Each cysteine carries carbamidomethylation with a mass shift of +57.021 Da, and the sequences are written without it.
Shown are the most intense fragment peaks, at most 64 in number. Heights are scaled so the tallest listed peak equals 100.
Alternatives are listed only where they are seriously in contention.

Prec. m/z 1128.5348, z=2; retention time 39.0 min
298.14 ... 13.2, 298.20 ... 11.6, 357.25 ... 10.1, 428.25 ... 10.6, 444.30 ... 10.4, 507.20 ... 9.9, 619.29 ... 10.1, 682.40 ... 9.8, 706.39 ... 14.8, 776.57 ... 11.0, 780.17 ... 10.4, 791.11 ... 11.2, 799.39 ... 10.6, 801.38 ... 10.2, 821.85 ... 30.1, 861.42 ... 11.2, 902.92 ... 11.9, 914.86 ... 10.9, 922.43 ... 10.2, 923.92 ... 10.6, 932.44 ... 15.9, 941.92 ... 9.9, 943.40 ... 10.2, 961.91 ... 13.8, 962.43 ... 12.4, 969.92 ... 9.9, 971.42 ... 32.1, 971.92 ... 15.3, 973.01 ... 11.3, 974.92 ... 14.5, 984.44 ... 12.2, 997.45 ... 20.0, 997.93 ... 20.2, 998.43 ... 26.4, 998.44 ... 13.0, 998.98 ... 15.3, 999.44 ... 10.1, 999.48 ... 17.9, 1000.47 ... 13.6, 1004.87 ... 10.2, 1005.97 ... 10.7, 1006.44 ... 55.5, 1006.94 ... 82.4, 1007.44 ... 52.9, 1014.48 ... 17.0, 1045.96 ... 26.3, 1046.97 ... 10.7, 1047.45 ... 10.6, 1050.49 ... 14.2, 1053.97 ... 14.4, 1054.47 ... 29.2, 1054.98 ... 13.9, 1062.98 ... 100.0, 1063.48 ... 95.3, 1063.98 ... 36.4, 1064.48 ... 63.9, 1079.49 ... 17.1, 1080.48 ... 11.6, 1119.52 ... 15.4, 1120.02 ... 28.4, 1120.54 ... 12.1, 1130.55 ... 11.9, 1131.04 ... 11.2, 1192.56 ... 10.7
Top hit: EVKSTNGDTFLGGEDFDQALL (prob. 99%)
Theoretical neutral mass: 2255.0594 Da
Mass error: -1.9 ppm
Share of listed intensity explained: 33%
Bond coverage: 9 of 20
Source protein: Stress-70 protein, mitochondrial (HSPA9, P38646)
Organism: Homo sapiens
Measured neutral mass: 2255.055 Da
Peak assignments: 298.20: y(3)-18, 357.25: b(3), 444.30: y(4) or b(4), 706.39: y(6), 932.44: b(9), 971.42: b(18)(2+), 1006.94: b(19)(2+), 1014.48: y(19)(2+), 1047.45: y(10)-17, 1062.98: b(20)(2+), 1064.48: y(10), 1079.49: b(10), 1080.48: b(10) M+1, 1119.52: precursor-18(2+), 1192.56: b(11)

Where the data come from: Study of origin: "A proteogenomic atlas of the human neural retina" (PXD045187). Taxon: Homo sapiens. Sample conditions: material: neural retina; clinical group: healthy (no visual impairment). Digest: chymotrypsin. Data were collected on timsTOF Pro 2. Fragments were measured at unit resolution, so match them within 0.5 m/z.